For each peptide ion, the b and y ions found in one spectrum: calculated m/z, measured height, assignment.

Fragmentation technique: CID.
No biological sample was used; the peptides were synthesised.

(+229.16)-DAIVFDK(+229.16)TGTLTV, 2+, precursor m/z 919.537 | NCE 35
345.20 280 b1
416.23 340 b2
529.32 529 b3
624.37 140 b7++
628.39 420 b4
674.90 260 b8++
703.41 150 b9++
747.44 30 y12++
753.93 829 b10++
775.46 200 b5
810.47 689 b11++
861.00 939 b12++
890.48 939 b6
948.59 999 y7
1063.62 230 y8
1210.69 430 y9
1247.74 80 b7
1309.76 380 y10
1348.79 30 b8
1405.81 20 b9
1422.84 100 y11
1493.88 180 y12
1506.86 10 b10

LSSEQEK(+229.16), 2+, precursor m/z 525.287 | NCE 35
201.12 60 b2
288.16 10 b3
376.28 999 y1
381.71 140 y4++
417.20 250 b4
425.23 699 y5++
468.75 270 y6++
505.32 999 y2
545.26 200 b5
633.38 869 y3
674.30 240 b6
762.42 130 y4
849.45 240 y5
936.48 30 y6

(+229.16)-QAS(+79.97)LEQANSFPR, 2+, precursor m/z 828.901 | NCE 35
272.17 100 y2
358.23 280 b1
410.21 20 y7++
419.24 100 y3
429.27 270 b2
474.73 80 y8++
506.27 300 y4
531.27 10 y9++
596.26 60 b3
614.77 40 y10++
620.32 240 y5
650.29 50 y11++
691.35 310 y6
709.35 80 b4
819.41 999 y7
838.39 120 b5
948.45 250 y8
966.45 180 b6
1037.49 130 b7
1061.54 789 y9
1151.53 150 b8
1228.54 140 y10
1238.56 30 b9
1299.57 120 y11
1385.63 100 b10
1482.68 120 b11

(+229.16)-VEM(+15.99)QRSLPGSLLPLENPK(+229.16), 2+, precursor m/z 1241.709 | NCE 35
376.28 83 y1
473.33 416 y2
587.37 250 y3
716.41 83 y4
926.55 999 y6
1005.55 83 b16++
1013.07 166 y16++
1039.63 166 y7
1089.59 333 b7
1152.72 83 y8
1393.83 583 y11
1443.78 83 b11
1556.87 583 b12
1593.94 83 y13
1896.05 250 b15

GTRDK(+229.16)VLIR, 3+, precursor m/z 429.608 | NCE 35
158.09 120 b3++
159.08 60 b2
175.12 539 y1
201.15 40 y3++
215.61 30 b4++
250.68 10 y4++
288.20 120 y2
315.18 110 b3
394.23 220 b5++
401.29 400 y3
443.77 140 b6++
486.82 490 y6++
500.36 939 y4
556.85 999 b8++
564.87 799 y7++
615.40 20 y8++
999.61 30 b7

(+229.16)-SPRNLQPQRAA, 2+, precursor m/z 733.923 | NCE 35
317.19 147 y3
335.69 15 y6++
445.25 15 y4
449.25 44 y8++
463.27 29 b6++
511.80 29 b7++
527.30 29 y9++
542.30 250 y5
570.36 132 b3
575.83 411 y10++
653.88 999 b9++
670.36 294 y6
684.40 162 b4
689.40 735 b10++
783.45 118 y7
797.48 59 b5
897.49 250 y8
925.54 323 b6
1150.64 103 y10

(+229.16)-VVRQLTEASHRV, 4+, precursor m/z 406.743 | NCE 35
206.13 140 y3++
249.64 160 y4++
267.14 20 y7+++
274.19 90 y2
285.16 240 y5++
292.71 80 b3++
329.24 90 b1
349.68 20 y6++
356.74 150 b4++
399.55 80 y10+++
400.21 40 y7++
411.25 190 y3
413.28 100 b5++
428.31 20 b2
450.93 30 b10+++
456.75 20 y8++
463.80 200 b6++
498.28 340 y4
502.96 120 b11+++
520.78 20 y9++
528.32 999 b7++
563.84 360 b8++
569.32 130 y5
598.83 60 y10++
607.36 110 b9++
698.36 20 y6

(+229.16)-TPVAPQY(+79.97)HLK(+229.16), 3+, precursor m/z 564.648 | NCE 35
313.71 100 y3++
331.22 200 b1
376.28 749 y1
428.27 999 b2
435.23 220 y4++
489.36 549 y2
499.26 100 y5++
527.34 350 b3
547.78 969 y6++
583.30 410 y7++
598.38 909 b4
602.29 420 b8++
626.42 280 y3
632.84 40 y8++
658.83 230 b9++
681.36 330 y9++
695.43 70 b5
823.49 140 b6
869.45 90 y4
1066.52 100 b7
1094.56 40 y6

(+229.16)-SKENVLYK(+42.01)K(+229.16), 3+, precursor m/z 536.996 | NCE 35
223.15 30 b2++
273.69 130 y2++
344.70 50 b4++
355.23 679 y3++
376.28 989 y1
394.23 310 b5++
411.77 679 y4++
445.30 50 b2
450.77 460 b6++
461.30 80 y5++
518.32 180 y6++
546.38 839 y2
574.34 90 b3
582.84 30 y7++
617.36 999 b8++
646.89 10 y8++
688.38 80 b4
709.44 879 y3
787.45 290 b5
822.53 270 y4
900.54 220 b6
1063.60 30 b7

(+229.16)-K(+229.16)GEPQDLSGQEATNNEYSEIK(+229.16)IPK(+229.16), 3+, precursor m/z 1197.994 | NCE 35
376.28 60 y1
387.25 20 b3++
472.34 100 y4++
473.33 659 y2
499.81 20 b5++
528.88 80 y5++
557.32 210 b6++
586.41 120 y3
587.43 190 b1
593.40 20 y6++
613.86 20 b7++
636.92 50 y7++
644.45 70 b2
657.38 30 b8++
685.89 20 b9++
718.45 120 y8++
749.92 50 b10++
773.49 509 b3
782.97 40 y9++
814.44 170 b11++
839.99 90 y10++
849.96 170 b12++
870.54 20 b4
897.01 80 y11++
900.48 60 b13++
943.67 280 y4
947.54 120 y12++
957.50 80 b14++
983.06 180 y13++
998.60 80 b5
1014.52 100 b15++
1047.58 80 y14++
1056.75 170 y5
1079.04 130 b16++
1111.61 40 y15++
1113.63 869 b6
1140.12 100 y16++
1160.58 130 b17++
1183.63 20 y17++
1185.80 40 y6
1204.09 10 b18++
1226.71 100 b7
1240.18 460 y18++
1268.61 180 b19++
1272.83 170 y7
1297.69 60 y19++
1313.75 90 b8
1325.16 140 b20++
1370.77 50 b9
1410.24 380 y21++
1435.89 130 y8
1474.77 30 y22++
1498.83 80 b10
1503.78 539 b21++
1560.33 999 b22++
1564.94 50 y9
1608.85 20 b23++
1627.87 120 b11
1678.98 40 y10
1698.91 70 b12
1793.02 40 y11
1799.95 30 b13
1894.07 100 y12
1914.00 30 b14
1965.11 20 y13

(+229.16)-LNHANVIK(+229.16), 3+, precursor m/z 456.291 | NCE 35
297.68 430 b3++
333.20 420 b4++
343.25 40 b1
376.28 490 y1
387.26 20 y5++
390.22 999 b5++
439.76 490 b6++
489.36 699 y2
496.30 90 b7++
512.81 60 y7++
588.43 220 y3
594.36 170 b3
665.39 70 b4
702.47 380 y4
773.51 20 y5

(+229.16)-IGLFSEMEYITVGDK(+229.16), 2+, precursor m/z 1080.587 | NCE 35
343.25 110 b1
376.28 859 y1
400.28 230 b2
491.30 100 y2
512.80 20 y7++
513.36 390 b3
548.32 799 y3
647.39 300 y4
660.43 400 b4
747.46 280 b5
748.44 999 y5
750.88 10 y11++
861.52 450 y6
876.50 709 b6
909.46 10 y14++
1007.54 420 b7
1024.59 649 y7
1136.59 919 b8
1153.63 310 y8
1284.67 529 y9
1299.65 809 b9
1412.73 869 b10
1413.71 679 y10
1500.75 450 y11
1513.78 250 b11
1612.85 80 b12
1647.81 310 y12
1669.87 70 b13
1760.90 50 y13
1784.90 619 b14
1817.92 290 y14